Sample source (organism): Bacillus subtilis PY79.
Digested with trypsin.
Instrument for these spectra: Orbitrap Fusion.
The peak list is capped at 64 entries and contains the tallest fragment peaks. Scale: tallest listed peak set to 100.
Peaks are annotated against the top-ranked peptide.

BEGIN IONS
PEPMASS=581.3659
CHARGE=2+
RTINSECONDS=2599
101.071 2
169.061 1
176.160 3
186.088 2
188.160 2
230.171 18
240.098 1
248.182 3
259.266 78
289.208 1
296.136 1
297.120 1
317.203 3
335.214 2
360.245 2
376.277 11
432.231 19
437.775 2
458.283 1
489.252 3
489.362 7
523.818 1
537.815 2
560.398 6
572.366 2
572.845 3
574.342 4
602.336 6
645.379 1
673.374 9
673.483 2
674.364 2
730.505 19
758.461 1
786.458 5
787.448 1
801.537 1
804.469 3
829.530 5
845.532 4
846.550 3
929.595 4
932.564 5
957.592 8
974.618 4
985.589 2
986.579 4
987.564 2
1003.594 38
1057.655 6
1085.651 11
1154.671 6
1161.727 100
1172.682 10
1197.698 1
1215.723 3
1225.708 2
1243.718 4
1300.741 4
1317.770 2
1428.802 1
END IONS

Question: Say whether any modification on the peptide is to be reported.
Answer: Yes, a TMT 6/10/11-plex tag on the N-terminus and a TMT 6/10/11-plex tag on K7.

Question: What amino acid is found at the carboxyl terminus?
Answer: Lysine, symbol K.

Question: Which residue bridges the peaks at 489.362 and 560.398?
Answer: Here the gap is 71.036, a match for alanine (A) with its residue mass of 71.037.

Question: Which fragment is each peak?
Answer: y1 +K(+229.16) = 376.277, y2 +L = 489.362, y3 +A = 560.398, y4 +L = 673.483, y5 +G = 730.505, y6 +D = 845.532, b1 +(+229.16)-S = 317.203, b2 +D = 432.231, b3 +G = 489.252, b4 +L = 602.336, b5 +A = 673.374, b6 +L = 786.458, a1 = 289.208, a4 = 574.342, a5 = 645.379, a6 = 758.461, parent-H2O^2+ = 572.366, parent = 1161.727, whole tag = 230.171

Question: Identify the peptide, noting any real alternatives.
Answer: (+229.16)-SDGLALK(+229.16), probability 0.99

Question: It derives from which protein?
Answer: Uncharacterized membrane protein YhaH (yhaH, O07516), residues 53 to 59.

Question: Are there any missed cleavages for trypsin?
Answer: Zero.